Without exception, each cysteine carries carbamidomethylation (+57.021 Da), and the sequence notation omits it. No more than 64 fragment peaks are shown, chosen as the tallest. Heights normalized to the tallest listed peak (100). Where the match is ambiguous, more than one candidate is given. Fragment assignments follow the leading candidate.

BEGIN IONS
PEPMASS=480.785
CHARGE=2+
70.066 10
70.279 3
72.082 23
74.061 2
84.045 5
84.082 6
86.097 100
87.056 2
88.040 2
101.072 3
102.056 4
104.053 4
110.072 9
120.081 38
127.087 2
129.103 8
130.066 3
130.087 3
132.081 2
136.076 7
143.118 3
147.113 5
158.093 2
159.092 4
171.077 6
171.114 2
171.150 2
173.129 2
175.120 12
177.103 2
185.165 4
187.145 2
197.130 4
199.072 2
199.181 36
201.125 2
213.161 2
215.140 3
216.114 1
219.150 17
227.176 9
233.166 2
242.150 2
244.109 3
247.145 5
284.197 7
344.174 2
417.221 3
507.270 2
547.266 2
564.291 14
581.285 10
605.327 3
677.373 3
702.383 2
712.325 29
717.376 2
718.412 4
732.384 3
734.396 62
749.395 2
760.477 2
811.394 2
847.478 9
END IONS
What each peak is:
ion	m/z
y1 +R	175.120
y3 +QN	417.221
y4 +F	564.291
y5 +L	677.373
y6 +G	734.396
y7 +L	847.478
b2 +LL	227.176
b3 +G	284.197
y1-17	158.093
y4-17	547.266
y6-17	717.376
a2	199.181
int. LG-28	143.118
int. LG	171.114
Q-17 immonium	84.045
L/I immonium	86.097
N immonium	87.056
Q immonium	101.072
F immonium	120.081
Peptide: LLGLFQNR (prob. 0.99)
Elemental formula: C44H73N13O11
Matched intensity: 59%
Bonds covered: 6 of 7
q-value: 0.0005
Protein: NADH-quinone oxidoreductase subunit H (nuoH, A0A144HHE4)
Residues: 39-46
Species: Enterobacter cloacae
Precursor neutral mass: 959.555 Da
Residues the ladder does not order: Q6-N7

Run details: Sample origin: Enterobacter cloacae. Recorded for this sample: strain: ATCC 23355; material: cell lysate; extract: streptavidin enrichment of click-labelled proteins. The proteins were cleaved with trypsin. Instrument used: Q Exactive Plus. Peaks come from MaxQuant's processed lists, in which most multiply charged fragments are given as 1+.